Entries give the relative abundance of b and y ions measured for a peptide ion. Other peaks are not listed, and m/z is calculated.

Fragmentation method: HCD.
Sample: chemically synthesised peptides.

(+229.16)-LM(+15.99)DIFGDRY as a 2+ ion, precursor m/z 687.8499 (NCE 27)
1) 182.081, 2 y(1)
2) 338.182, 60 y(2)
3) 343.254, 15 b(1)
4) 490.290, 4 b(2)
5) 510.231, 4 y(4)
6) 597.313, 36 b(8)^2+
7) 605.317, 72 b(3)
8) 657.299, 8 y(5)
9) 718.401, 17 b(4)
10) 770.383, 100 y(6)
11) 865.469, 16 b(5)
12) 885.410, 8 y(7)
13) 922.491, 4 b(6)
14) 1032.446, 10 y(8)
15) 1037.517, 42 b(7)

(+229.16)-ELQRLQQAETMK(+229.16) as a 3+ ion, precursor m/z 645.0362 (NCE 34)
1) 359.213, 84 b(1)
2) 376.276, 100 y(1)
3) 378.732, 32 b(4)^2+
4) 472.297, 63 b(2)
5) 499.303, 16 b(6)^2+
6) 507.316, 58 y(2)
7) 563.333, 26 b(7)^2+
8) 598.851, 16 b(8)^2+
9) 600.355, 53 b(3)
10) 608.364, 74 y(3)
11) 663.372, 53 b(9)^2+
12) 713.896, 32 b(10)^2+
13) 731.406, 11 y(10)^2+
14) 737.406, 47 y(4)
15) 756.457, 16 b(4)
16) 779.416, 11 b(11)^2+
17) 787.948, 42 y(11)^2+
18) 808.444, 53 y(5)
19) 869.541, 16 b(5)
20) 936.502, 26 y(6)
21) 997.599, 11 b(6)
22) 1064.561, 16 y(7)
23) 1125.658, 11 b(7)
24) 1177.645, 11 y(8)
25) 1325.737, 16 b(9)
26) 1426.785, 5 b(10)
27) 1557.826, 5 b(11)

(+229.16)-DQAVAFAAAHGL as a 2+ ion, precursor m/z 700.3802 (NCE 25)
1) 326.182, 98 y(3)
2) 345.197, 9 b(1)
3) 397.219, 20 y(4)
4) 468.257, 14 y(5)
5) 473.256, 4 b(2)
6) 539.294, 6 y(6)
7) 544.293, 5 b(3)
8) 606.322, 100 b(10)^2+
9) 634.833, 75 b(11)^2+
10) 643.361, 14 b(4)
11) 686.362, 7 y(7)
12) 714.398, 20 b(5)
13) 757.399, 4 y(8)
14) 861.467, 14 b(6)
15) 927.505, 3 y(10)
16) 932.504, 12 b(7)
17) 1003.541, 22 b(8)
18) 1055.563, 2 y(11)
19) 1074.578, 66 b(9)